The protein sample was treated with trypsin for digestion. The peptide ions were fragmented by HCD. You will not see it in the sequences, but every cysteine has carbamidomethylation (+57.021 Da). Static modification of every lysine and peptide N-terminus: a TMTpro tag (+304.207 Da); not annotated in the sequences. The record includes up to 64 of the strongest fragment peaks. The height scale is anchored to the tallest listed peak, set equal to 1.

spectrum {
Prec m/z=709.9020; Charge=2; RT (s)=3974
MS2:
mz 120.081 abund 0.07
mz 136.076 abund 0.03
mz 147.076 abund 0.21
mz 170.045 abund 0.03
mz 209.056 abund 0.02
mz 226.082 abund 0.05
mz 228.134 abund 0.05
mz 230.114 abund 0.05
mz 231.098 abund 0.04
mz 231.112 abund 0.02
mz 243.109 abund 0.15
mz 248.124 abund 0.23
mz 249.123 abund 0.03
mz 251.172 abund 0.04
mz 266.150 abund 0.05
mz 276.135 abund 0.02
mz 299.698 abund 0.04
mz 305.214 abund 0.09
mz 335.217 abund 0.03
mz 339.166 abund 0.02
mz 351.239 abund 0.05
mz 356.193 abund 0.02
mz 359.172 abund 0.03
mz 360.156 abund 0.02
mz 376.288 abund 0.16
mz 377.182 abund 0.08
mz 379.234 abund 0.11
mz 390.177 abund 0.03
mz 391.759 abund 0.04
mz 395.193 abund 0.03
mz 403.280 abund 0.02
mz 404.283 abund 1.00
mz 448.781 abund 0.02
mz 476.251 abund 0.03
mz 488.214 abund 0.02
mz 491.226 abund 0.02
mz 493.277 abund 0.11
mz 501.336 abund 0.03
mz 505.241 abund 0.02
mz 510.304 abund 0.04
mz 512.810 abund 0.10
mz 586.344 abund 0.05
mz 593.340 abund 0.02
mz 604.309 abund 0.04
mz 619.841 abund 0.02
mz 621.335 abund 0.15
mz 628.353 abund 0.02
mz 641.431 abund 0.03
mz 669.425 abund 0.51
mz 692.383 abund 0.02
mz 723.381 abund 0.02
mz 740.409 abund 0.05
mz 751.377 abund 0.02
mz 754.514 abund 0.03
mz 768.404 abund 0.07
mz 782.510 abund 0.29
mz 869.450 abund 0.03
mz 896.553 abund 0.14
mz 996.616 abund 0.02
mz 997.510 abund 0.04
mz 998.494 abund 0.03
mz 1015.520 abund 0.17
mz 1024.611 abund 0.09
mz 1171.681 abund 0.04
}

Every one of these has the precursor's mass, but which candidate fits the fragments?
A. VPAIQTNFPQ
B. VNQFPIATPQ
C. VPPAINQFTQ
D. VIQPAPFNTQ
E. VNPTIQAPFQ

Pick C, VPPAINQFTQ. b and y ions matched in the spectrum: 5 for A, 3 for B, 11 for C, 5 for D and 3 for E.

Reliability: almost certain
Peak assignments: y1 at 147.076; y2 at 248.124; y3 at 395.193; y9 at 1015.520; b1 at 404.283; b2 at 501.336; b4 at 669.425; b5 at 782.510; b6 at 896.553; b7 at 1024.611; b8 at 1171.681; y2-H2O at 230.114; y2-NH3 at 231.098; y3-H2O at 377.182; y4-H2O at 505.241; y9-H2O at 997.510; y9-NH3 at 998.494; a1 at 376.288; a4 at 641.431; a5 at 754.514; a7 at 996.616; int IN at 228.134; int FT-H2O at 231.112; int NQ at 243.109; int FT at 249.123; int PPA at 266.150; int QF at 276.135; int INQ at 356.193; int PPAI at 379.234; int NQF at 390.177; int NQFT at 491.226; int PPAIN at 493.277; int PPAINQ at 621.335; immonium F at 120.081; tag ion at 305.214